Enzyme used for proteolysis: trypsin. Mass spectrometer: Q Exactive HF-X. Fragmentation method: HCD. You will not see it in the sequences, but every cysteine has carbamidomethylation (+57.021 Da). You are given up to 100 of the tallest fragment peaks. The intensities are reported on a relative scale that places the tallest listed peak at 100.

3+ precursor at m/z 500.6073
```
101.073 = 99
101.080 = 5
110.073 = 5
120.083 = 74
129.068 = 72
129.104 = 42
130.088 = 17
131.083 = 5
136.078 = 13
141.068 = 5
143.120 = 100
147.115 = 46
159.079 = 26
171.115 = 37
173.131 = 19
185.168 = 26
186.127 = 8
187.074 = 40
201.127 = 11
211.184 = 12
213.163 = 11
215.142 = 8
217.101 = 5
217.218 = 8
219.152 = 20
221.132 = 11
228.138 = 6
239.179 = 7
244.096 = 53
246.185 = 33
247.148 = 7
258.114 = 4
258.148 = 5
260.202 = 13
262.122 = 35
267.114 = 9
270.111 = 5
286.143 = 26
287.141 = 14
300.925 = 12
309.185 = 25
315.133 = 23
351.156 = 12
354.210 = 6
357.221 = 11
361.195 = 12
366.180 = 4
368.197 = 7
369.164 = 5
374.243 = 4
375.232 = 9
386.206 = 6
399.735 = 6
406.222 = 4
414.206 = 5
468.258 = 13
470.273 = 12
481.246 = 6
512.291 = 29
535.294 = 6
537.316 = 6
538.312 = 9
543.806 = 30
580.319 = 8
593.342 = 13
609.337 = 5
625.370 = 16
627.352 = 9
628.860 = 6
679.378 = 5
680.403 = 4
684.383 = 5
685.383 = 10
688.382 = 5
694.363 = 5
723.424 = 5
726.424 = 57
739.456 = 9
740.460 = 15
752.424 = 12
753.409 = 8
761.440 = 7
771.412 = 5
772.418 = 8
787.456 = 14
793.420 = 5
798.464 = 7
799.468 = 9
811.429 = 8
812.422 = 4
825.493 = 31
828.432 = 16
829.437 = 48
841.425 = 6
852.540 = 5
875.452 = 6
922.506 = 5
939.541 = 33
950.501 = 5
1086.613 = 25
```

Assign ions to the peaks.
| m/z | ion |
|---|---|
| 147.12 | y1 |
| 246.19 | y2 |
| 375.23 | y3 |
| 512.29 | y4 |
| 625.37 | y5 |
| 726.42 | y6 |
| 825.49 | y7 |
| 939.54 | y8 |
| 470.27 | y8^2+ |
| 1086.61 | y9 |
| 543.81 | y9^2+ |
| 593.34 | y10^2+ |
| 628.86 | y11^2+ |
| 129.07 | b2 |
| 244.10 | b3 |
| 315.13 | b4 |
| 414.21 | b5 |
| 129.10 | y1-H2O |
| 130.09 | y1-NH3 |
| 357.22 | y3-H2O |
| 922.51 | y8-NH3 |
| 535.29 | y9-NH3^2+ |
| 101.07 | a2 |
| 287.14 | a4 |
| 386.21 | a5 |
| 143.12 | int(AV-CO) |
| 159.08 | int(AD-CO) |
| 171.12 | int(AV) |
| 173.13 | int(VT-CO) |
| 187.07 | int(AD) |
| 201.13 | int(VT) |
| 215.14 | int(TI) |
| 219.15 | int(VF-CO) |
| 247.15 | int(VF) |
| 258.11 | int(ADA) |
| 262.12 | int(FN) |
| 267.11 | int(HE) |
| 286.14 | int(DAV) |
| 361.20 | int(VFN) |
| 366.18 | int(HEV) |
| 481.25 | int(TIHE) |
| 110.07 | H immonium |
| 120.08 | F immonium |

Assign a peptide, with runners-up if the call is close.
1) GADAVFNVTIHEVK (confident, 99%)